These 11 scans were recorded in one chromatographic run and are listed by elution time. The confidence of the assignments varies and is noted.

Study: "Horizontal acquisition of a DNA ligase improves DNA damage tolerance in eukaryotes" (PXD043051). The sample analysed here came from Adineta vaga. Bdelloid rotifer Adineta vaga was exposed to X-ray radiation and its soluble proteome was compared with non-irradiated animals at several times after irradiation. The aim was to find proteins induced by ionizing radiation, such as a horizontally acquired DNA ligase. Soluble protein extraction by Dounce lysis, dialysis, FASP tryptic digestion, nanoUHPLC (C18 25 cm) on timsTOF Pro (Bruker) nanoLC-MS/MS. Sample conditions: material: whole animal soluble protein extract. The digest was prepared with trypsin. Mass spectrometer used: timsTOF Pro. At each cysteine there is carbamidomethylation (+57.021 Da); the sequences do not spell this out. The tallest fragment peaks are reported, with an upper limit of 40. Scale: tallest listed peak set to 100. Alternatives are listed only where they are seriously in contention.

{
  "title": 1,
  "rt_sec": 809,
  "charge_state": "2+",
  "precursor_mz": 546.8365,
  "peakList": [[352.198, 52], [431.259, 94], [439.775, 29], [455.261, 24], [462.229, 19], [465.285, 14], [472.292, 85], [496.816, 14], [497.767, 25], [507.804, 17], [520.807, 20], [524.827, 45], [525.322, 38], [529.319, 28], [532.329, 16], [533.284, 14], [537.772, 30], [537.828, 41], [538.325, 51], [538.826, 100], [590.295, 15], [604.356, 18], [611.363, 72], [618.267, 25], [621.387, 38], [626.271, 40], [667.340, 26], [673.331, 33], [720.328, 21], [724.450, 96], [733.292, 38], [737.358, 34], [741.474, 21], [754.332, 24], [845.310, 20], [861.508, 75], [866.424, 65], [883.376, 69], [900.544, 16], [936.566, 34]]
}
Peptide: TLHIRPISR
Probability correct: 80%
Not ruled out: none close
What each peak is: 472.292 is y4, 741.474 is y6, 439.775 is y7^2, 352.198 is b3, 465.285 is b4, 621.387 is b5, 455.261 is y4-NH3, 611.363 is y5-NH3, 724.450 is y6-NH3, 861.508 is y7-NH3, 431.259 is y7-NH3^2, 604.356 is b5-NH3, 900.544 is b8-H2O, 537.828 is parent-H2O^2, 538.325 is parent-NH3^2

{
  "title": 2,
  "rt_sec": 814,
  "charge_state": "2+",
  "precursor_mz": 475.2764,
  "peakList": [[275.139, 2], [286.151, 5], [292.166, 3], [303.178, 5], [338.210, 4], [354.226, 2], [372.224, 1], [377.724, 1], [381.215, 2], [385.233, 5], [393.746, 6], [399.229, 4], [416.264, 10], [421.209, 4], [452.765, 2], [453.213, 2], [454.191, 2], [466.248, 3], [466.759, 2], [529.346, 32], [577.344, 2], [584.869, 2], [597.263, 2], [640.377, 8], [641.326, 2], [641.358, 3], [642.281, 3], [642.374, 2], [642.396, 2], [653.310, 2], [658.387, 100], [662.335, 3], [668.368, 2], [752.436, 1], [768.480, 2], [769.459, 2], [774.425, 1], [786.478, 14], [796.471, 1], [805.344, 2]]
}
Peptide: YKELLQR
Probability correct: 95%
Not ruled out: none close
Chemical formula: C43H72N12O12 | Calculated monoisotopic mass: 948.5393 Da
What each peak is: 303.178 is y2, 416.264 is y3, 529.346 is y4, 658.387 is y5, 786.478 is y6, 393.746 is y6^2, 292.166 is b2, 421.209 is b3, 286.151 is y2-NH3, 640.377 is y5-H2O, 641.358 is y5-NH3, 768.480 is y6-H2O, 769.459 is y6-NH3, 385.233 is y6-NH3^2, 275.139 is b2-NH3

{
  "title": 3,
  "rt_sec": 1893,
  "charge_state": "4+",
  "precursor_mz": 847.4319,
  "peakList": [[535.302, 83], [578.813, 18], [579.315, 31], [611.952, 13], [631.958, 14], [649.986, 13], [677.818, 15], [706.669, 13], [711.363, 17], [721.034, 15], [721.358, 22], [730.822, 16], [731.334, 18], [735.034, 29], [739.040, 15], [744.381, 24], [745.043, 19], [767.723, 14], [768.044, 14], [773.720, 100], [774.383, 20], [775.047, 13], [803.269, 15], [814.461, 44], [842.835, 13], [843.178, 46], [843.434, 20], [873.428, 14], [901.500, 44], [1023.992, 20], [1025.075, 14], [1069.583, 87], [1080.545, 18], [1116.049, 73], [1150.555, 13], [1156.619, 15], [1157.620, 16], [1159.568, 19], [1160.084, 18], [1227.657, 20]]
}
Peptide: unknown

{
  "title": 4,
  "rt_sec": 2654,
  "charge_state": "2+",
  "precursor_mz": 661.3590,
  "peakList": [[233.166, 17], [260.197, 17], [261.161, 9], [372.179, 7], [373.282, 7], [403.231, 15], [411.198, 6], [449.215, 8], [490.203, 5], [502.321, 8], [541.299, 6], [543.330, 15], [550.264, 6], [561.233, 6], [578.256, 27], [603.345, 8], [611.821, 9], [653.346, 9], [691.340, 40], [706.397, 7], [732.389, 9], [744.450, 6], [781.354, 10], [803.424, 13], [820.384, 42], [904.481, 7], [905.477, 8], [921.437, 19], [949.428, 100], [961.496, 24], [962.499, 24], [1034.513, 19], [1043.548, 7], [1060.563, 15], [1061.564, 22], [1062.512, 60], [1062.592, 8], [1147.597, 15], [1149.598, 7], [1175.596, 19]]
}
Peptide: RYEEIEEIIK
Probability correct: 95%
Not ruled out: none close
Chemical formula: C59H96N14O20 | Calculated monoisotopic mass: 1320.6925 Da
What each peak is: 260.197 is y2, 373.282 is y3, 502.321 is y4, 744.450 is y6, 449.215 is b3, 578.256 is b4, 691.340 is b5, 820.384 is b6, 949.428 is b7, 1062.512 is b8, 1175.596 is b9, 1147.597 is y9-H2O, 561.233 is b4-NH3, 550.264 is a4, 921.437 is a7, 1034.513 is a8, 372.179 is int EEI

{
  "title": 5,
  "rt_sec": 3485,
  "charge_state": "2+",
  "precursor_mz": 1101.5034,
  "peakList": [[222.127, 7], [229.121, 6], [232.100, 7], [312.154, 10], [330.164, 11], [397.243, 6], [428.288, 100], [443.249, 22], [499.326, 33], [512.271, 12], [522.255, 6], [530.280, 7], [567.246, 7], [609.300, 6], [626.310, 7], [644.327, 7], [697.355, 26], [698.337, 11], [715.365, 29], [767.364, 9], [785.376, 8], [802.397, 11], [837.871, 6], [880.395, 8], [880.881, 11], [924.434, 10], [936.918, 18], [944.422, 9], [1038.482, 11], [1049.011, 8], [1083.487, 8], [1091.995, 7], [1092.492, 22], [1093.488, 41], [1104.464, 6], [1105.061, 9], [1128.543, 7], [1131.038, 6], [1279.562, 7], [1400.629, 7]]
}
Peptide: no reliable match

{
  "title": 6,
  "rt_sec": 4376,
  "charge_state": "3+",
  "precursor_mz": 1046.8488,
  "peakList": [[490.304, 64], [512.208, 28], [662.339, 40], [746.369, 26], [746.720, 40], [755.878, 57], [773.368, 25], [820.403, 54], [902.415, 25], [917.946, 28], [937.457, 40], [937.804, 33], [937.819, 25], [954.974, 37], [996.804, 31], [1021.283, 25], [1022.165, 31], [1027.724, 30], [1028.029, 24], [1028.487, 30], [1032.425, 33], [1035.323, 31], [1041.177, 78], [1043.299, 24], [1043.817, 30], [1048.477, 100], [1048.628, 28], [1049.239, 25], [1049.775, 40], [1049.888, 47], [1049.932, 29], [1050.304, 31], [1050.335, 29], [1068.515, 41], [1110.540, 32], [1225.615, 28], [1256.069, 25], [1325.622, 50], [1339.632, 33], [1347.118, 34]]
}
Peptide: SLEVSEQEAIQREESYEEQIRDLTTR
Probability correct: 60%
Not ruled out: none close
What each peak is: 490.304 is y4, 755.878 is y12^2, 820.403 is y13^2, 773.368 is b7, 902.415 is b8, 1110.540 is y18-NH3^2, 1347.118 is y22-NH3^2, 1068.515 is b10-H2O, 1041.177 is parent-NH3^3

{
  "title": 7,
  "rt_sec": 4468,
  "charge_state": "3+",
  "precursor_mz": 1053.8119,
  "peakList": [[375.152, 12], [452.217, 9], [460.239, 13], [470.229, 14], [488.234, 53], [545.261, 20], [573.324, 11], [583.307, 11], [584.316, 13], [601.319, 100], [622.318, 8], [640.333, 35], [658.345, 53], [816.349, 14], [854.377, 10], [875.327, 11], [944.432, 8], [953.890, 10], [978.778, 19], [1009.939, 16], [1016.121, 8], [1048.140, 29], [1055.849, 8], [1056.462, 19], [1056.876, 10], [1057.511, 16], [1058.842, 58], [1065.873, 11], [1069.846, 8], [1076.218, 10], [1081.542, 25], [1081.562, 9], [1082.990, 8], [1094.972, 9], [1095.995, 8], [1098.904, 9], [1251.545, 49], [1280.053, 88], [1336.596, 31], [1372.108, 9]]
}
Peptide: no peptide assigned

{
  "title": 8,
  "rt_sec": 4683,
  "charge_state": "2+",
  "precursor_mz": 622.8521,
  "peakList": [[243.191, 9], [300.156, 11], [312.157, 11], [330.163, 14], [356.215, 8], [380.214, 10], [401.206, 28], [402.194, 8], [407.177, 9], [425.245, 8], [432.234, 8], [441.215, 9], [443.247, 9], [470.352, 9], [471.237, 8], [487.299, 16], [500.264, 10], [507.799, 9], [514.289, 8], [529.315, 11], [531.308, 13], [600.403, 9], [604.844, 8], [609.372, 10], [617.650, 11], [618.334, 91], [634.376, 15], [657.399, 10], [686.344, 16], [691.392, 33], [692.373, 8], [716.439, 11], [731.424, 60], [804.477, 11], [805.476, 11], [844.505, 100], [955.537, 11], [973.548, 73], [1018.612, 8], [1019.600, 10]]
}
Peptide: TGIEILSWGIR
Probability correct: 95%
Not ruled out: none close
Chemical formula: C57H93N15O16 | Calculated monoisotopic mass: 1243.6925 Da
What each peak is: 531.308 is y4, 618.334 is y5, 731.424 is y6, 844.505 is y7, 973.548 is y8, 401.206 is b4, 514.289 is b5, 955.537 is y8-H2O, 609.372 is b6-H2O, 300.156 is int GIE

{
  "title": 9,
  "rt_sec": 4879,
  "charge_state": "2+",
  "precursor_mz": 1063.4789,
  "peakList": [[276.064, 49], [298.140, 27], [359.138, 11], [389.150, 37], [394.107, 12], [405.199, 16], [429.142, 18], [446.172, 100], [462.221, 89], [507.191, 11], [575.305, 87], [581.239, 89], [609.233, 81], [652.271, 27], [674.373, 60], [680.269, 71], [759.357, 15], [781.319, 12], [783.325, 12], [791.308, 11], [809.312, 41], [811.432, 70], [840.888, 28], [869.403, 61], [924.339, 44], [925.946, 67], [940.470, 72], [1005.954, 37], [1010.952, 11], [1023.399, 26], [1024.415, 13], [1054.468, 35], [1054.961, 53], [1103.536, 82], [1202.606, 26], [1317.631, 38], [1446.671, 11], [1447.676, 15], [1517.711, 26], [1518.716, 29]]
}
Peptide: no peptide assigned

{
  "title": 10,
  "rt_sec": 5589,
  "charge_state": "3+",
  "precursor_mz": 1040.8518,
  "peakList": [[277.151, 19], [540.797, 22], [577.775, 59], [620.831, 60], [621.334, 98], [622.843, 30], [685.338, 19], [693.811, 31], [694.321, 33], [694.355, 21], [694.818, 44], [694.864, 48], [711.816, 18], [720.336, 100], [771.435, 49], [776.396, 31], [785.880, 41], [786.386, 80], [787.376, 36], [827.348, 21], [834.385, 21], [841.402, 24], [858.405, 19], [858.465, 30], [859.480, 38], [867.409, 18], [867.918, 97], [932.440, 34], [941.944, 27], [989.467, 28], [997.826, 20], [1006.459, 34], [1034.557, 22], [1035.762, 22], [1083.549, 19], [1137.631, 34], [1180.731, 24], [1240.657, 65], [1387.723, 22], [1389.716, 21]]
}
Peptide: unidentified

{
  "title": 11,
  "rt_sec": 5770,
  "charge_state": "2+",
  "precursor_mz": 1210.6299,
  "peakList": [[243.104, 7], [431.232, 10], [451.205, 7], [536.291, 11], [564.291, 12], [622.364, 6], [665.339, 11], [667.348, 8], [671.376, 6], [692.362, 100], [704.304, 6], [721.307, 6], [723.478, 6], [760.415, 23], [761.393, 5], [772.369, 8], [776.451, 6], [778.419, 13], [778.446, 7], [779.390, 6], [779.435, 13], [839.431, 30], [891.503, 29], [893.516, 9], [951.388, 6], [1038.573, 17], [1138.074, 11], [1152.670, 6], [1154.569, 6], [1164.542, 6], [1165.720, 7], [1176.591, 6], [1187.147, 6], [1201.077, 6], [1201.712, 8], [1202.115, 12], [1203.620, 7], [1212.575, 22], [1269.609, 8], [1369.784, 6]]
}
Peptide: no peptide assigned